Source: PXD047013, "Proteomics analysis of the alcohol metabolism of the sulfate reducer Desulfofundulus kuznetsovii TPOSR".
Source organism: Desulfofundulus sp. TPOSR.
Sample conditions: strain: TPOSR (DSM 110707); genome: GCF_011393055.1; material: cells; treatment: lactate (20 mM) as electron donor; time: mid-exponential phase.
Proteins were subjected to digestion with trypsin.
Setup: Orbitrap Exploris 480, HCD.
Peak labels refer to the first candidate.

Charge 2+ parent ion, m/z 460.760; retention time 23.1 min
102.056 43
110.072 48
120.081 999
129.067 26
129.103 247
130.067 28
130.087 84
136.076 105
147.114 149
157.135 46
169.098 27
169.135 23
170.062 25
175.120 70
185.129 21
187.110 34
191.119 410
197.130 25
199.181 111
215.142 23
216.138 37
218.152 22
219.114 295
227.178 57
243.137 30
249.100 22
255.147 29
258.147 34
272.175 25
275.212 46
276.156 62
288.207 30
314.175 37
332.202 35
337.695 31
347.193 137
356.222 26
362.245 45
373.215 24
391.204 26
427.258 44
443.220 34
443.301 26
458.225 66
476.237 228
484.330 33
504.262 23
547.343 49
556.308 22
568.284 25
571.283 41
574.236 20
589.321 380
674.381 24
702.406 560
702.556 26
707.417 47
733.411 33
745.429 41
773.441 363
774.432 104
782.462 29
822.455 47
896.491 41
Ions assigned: y1 +K 147.114, y2 +E 276.156, y3 +A 347.193, y4 +E 476.237, y5 +I 589.321, y6 +I 702.406, y7 +A 773.441, b2 +FA 219.114, y1-H2O 129.103, y1-NH3 130.087, y2-H2O 258.147, y4-H2O 458.225, a2 191.119, int. AI-CO 157.135, int. AI 185.129, int. II-CO 199.181, int. IE-CO 215.142, int. II 227.178, int. IE 243.137, int. IEA 314.175, int. IIE 356.222, int. AIIE 427.258, E immonium 102.056, F immonium 120.081
Best hit: FAIIEAEK
Chance of being right: 99%
Theoretical neutral mass: 919.5015 Da
Cleavages seen: 7 of 7
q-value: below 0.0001
Neutral mass: 919.505 Da
Order not shown by the fragments: none